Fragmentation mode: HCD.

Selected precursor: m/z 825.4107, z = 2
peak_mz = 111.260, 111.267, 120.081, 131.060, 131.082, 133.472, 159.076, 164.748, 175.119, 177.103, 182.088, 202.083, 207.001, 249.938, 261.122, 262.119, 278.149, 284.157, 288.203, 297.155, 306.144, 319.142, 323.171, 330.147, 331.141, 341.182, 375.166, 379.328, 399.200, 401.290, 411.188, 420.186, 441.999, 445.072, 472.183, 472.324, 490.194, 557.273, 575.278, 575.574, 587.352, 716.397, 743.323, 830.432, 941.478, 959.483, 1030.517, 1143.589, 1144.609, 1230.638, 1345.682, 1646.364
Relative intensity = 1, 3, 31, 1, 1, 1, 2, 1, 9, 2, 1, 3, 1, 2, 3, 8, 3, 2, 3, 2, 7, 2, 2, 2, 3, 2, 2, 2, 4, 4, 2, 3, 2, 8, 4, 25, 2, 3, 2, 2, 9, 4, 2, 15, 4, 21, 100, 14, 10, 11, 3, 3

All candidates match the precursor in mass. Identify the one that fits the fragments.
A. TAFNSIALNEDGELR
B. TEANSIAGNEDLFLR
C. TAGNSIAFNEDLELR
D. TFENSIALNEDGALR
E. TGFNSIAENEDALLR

(E)
Matched b and y fragment ions: 2 for A, 2 for B, 2 for C, 2 for D and 14 for E.

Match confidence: confident
Fragment assignments:
120.081 → immonium F
131.082 → a_2
159.076 → b_2
175.119 → y_1
202.083 → int NS
262.119 → int FN
278.149 → a_3
288.203 → y_2
306.144 → b_3
319.142 → int GFN
401.290 → y_3
420.186 → b_4
472.324 → y_4
490.194 → b_5-NH3
587.352 → y_5
716.397 → y_6
830.432 → y_7
941.478 → y_8-H2O
959.483 → y_8
1030.517 → y_9
1143.589 → y_10
1230.638 → y_11